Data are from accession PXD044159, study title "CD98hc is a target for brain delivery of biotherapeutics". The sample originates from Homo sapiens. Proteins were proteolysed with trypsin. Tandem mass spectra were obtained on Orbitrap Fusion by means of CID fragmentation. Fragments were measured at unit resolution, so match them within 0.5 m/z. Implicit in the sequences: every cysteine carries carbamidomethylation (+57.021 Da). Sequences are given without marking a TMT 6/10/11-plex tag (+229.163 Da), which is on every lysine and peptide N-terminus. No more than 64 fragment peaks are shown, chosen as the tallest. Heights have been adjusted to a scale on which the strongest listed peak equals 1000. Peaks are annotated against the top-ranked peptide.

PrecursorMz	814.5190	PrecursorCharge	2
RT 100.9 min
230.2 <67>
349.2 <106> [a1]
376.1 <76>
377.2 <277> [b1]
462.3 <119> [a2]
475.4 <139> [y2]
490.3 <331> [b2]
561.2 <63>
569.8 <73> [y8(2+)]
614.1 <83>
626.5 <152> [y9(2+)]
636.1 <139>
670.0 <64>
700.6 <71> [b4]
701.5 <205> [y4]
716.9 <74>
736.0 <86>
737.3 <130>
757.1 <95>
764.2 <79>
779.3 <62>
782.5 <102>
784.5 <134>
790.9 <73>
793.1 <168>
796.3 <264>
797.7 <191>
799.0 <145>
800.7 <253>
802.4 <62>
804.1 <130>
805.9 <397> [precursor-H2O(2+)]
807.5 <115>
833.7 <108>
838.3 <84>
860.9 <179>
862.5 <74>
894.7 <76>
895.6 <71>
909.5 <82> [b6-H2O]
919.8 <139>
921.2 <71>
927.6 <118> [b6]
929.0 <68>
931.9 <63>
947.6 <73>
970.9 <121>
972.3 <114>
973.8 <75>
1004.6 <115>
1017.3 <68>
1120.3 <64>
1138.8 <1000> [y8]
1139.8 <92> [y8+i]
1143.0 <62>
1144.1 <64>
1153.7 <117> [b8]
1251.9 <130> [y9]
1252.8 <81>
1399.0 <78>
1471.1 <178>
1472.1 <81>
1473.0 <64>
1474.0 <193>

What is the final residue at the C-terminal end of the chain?
Lysine [K].

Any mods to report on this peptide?
The answer is no.

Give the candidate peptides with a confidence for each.
FIPLARPEVK (almost certain, 98%)

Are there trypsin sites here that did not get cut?
The peptide contains none.